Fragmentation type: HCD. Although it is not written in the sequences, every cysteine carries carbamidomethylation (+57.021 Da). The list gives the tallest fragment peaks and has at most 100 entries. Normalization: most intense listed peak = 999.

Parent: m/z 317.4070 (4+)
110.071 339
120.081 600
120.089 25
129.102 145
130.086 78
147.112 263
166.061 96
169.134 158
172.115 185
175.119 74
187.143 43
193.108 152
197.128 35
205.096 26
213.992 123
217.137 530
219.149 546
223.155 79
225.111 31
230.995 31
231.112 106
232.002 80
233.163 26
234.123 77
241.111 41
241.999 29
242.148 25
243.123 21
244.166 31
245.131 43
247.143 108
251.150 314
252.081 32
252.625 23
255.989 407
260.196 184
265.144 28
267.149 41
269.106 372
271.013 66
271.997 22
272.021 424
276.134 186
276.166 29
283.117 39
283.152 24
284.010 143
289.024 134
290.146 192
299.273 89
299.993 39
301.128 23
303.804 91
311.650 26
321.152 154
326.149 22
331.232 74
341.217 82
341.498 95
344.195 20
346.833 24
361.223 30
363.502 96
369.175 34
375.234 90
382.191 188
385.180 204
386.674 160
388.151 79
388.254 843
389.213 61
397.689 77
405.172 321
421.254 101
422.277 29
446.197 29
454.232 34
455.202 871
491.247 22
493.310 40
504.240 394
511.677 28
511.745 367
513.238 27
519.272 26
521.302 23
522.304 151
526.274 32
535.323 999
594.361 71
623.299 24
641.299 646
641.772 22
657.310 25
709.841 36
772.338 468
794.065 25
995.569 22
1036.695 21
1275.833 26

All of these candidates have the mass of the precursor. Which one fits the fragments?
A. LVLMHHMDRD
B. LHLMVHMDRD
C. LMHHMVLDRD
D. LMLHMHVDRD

D, namely LMLHMHVDRD.

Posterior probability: 0.99
Peak labels: y2 290.146 | y3 405.172 | y4 504.240 | y4^2 252.625 | y5 641.299 | y5^2 321.152 | y6 772.338 | y6^2 386.674 | y7^2 455.202 | y7^3 303.804 | y8^2 511.745 | y8^3 341.498 | y9^3 385.180 | b2 245.131 | b6^2 382.191 | y7-18^2 446.197 | a2 217.137 | imm H 110.071